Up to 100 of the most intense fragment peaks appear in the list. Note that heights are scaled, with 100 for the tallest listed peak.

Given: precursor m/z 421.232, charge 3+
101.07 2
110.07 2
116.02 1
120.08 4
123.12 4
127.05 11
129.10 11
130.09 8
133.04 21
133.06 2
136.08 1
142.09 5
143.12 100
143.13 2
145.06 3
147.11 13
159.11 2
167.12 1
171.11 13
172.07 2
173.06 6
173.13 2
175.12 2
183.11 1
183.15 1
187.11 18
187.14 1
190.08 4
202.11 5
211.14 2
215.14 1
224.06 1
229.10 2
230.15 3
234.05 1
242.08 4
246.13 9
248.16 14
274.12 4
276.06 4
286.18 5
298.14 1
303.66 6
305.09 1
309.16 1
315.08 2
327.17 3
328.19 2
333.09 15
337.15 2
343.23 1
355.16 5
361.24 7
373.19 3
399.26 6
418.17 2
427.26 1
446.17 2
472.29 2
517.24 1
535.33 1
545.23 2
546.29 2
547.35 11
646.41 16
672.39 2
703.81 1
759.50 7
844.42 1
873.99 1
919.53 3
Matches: {"GLGDC[+57.0215]LVK[+58.0055]ITK": "75%", "none of these": "25%"}
Peak identities: y(1)-H2O+ (129.10) | y(1)-NH3+ (130.09) | Imm-C(cam) (133.04) | a(2)+ (143.12) | internal GD-CO (145.06) | y(1)+ (147.11) | b(2)+ (171.11) | internal GD (173.06) | internal IT-CO (187.14) | internal IT (215.14) | y(2)-H2O+ (230.15) | internal C[+57.0215]L-CO (246.13) | y(2)+ (248.16) | internal C[+57.0215]L (274.12) | internal DC[+57.0215] (276.06) | internal VK[+58.0055] (286.18) | internal GDC[+57.0215] (333.09) | y(3)-H2O+ (343.23) | y(3)+ (361.24) | internal C[+57.0215]LV (373.19) | internal LVK[+58.0055] (399.26) | internal LGDC[+57.0215] (446.17) | y(9)++ (546.29) | y(4)+ (547.35) | y(5)+ (646.41) | y(6)+ (759.50) | y(7)+ (919.53)

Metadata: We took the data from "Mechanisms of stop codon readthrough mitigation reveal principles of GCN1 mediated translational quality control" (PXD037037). The study covers Caenorhabditis elegans and Homo sapiens. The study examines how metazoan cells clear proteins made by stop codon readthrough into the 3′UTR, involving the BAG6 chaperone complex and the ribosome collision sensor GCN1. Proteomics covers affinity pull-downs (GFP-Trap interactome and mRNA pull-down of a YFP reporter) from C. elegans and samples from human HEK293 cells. Proteins were cut into peptides with trypsin. Instrument: Q Exactive HF, HCD.